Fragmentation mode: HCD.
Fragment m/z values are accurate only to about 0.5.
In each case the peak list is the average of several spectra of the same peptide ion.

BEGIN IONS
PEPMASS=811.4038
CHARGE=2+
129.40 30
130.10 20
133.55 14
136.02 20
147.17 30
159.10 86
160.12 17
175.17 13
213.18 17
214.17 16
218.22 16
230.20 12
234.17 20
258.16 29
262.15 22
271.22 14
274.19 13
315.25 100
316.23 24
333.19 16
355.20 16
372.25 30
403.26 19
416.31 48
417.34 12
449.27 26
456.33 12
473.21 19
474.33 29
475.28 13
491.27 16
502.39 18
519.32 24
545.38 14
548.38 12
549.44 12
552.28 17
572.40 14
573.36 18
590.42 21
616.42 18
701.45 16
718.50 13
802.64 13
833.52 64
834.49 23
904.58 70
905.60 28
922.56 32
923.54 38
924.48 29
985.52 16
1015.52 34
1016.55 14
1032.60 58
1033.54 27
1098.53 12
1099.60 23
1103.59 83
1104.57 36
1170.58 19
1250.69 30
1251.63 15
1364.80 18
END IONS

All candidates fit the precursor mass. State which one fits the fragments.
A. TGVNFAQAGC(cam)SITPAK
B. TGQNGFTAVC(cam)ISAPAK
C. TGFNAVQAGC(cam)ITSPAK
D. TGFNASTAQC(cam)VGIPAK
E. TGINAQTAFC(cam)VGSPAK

Option A, TGVNFAQAGC(cam)SITPAK.

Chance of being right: 0.99
What each peak is: [(130.10, "y1-NH3"), (147.17, "y1"), (159.10, "b2"), (218.22, "y2"), (230.20, "a3"), (258.16, "b3"), (315.25, "y3"), (355.20, "b4-NH3"), (372.25, "b4"), (416.31, "y4"), (417.34, "y4 iso1"), (491.27, "a5"), (519.32, "b5"), (552.28, "y11++"), (572.40, "b6-H2O"), (573.36, "b6-NH3"), (590.42, "b6"), (616.42, "y6"), (701.45, "b7-NH3"), (718.50, "b7"), (802.64, "prec-H2O++"), (833.52, "y8"), (834.49, "y8 iso1"), (904.58, "y9"), (905.60, "y9 iso1"), (1015.52, "y10-NH3"), (1016.55, "y10-NH3 iso1"), (1032.60, "y10"), (1033.54, "y10 iso1"), (1103.59, "y11"), (1104.57, "y11 iso1"), (1250.69, "y12"), (1251.63, "y12 iso1"), (1364.80, "y13")]